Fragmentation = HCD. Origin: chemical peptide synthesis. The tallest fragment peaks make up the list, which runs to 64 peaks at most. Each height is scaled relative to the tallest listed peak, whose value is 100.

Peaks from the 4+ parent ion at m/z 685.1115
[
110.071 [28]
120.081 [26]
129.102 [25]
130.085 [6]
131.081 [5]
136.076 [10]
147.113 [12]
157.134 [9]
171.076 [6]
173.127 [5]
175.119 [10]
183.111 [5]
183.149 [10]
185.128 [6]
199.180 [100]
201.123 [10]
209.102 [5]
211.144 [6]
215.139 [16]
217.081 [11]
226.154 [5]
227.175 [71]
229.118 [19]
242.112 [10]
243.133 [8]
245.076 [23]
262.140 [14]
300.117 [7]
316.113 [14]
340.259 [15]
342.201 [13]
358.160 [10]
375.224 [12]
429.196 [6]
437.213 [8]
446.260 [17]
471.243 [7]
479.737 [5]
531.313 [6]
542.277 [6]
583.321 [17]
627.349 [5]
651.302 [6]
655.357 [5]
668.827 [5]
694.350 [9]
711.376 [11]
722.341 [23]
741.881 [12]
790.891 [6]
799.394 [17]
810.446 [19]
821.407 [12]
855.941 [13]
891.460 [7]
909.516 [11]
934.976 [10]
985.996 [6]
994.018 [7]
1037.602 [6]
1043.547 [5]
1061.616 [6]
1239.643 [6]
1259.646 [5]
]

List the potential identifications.
ILLLDEATSALDNDSEKVVQHALDK
Assignment confidence: almost certain, 99%

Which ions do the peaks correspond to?
y1 147.11, y2 262.14, y3 375.22, y4 446.26, y5 583.32, y6 711.38, y7 810.45, y8 909.52, y9 1037.60, y11²⁺ 627.35, y13²⁺ 741.88, y14²⁺ 799.39, y15²⁺ 855.94, y16²⁺ 891.46, y17²⁺ 934.98, b2 227.18, b3 340.26, y1-H2O 129.10, y1-NH3 130.09, y6-NH3 694.35, a2 199.18, AL-CO internal 157.13, AL internal 185.13, LD-CO internal 201.12, HA internal 209.10, SE internal 217.08, LD internal 229.12, DE internal 245.08, DEA internal 316.11, LLD internal 342.20, LDE internal 358.16, LDEA internal 429.20, HALD internal 437.21, LLDE internal 471.24, immonium H 110.07
Likely interfering peptide: LEPSDIVYLIRSDPLAHVASSSQSR, 4+, precursor 685.86. Ions: y1 175.12, b2 243.13, y6 651.30, y7 722.34, y8 821.41, y12 1239.64